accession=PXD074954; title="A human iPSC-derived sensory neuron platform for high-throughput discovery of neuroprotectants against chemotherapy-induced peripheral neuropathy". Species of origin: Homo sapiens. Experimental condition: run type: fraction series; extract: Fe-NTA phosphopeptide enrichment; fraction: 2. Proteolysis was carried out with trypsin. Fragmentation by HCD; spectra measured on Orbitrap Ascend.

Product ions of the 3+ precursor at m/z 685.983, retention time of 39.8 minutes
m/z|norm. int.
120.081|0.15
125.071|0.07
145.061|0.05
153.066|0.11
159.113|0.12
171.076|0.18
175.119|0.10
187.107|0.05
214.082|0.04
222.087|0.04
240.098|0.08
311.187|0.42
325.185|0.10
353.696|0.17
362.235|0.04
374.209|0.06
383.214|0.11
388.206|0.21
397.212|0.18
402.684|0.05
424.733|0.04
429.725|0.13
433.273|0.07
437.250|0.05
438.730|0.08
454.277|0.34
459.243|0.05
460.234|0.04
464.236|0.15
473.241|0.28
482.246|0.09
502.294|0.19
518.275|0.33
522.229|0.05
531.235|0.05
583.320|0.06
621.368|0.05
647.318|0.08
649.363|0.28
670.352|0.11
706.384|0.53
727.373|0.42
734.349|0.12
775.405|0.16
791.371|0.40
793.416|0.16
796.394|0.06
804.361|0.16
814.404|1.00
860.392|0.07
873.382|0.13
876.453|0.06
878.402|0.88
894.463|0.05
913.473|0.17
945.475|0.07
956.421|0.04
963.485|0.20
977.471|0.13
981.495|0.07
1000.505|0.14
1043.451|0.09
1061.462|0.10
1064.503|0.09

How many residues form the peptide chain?
17 residues in total.

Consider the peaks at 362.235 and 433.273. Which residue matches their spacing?
Here the gap is 71.038, a match for alanine (A) with its residue mass of 71.037.

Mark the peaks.
y(1)+ (175.119), y(4)+ (518.275), y(5)+ (647.318), y(6)+ (734.349), y(7)+ (791.371), y(8)+ (878.402), y(9)+ (977.471), y(10)+ (1064.503), b(1)+ (362.235), b(2)+ (433.273), b(5)+ (804.361), y(2)-NH3++ (153.066), y(4)-CH4SO+ (454.277), y(5)-CH4SO+ (583.320), y(6)-CH4SO+ (670.352), y(7)-CH4SO+ (727.373), y(8)-CH4SO+ (814.404), y(8)-H2O+ (860.392), y(9)-CH4SO+ (913.473), y(10)-CH4SO+ (1000.505), b(3)-H3PO4+ (502.294), b(4)-H3PO4+ (649.363), b(5)-H3PO4+ (706.384), b(6)-H3PO4+ (793.416), b(6)-H2O+ (873.382), b(7)-H3PO4+ (894.463), b(8)-H3PO4+ (981.495), b(8)-H2O+ (1061.462), int(GS) (145.061), int(SV-CO) (159.113), int(SV) (187.107), immonium F (120.081)

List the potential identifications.
* [+304.2071]-GAS[+79.9663]FGSTSVSGSEPVM[+15.9949]R [99%]

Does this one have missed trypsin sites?
There are none.

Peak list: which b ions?
b1, b2 and b5.

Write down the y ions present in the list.
y1, y4, y5, y6, y7, y8, y9 and y10.

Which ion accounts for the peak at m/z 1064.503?
m/z 1064.503, ion y(10)+, the last 10 residues (SVSGSEPVMR), charge 1+.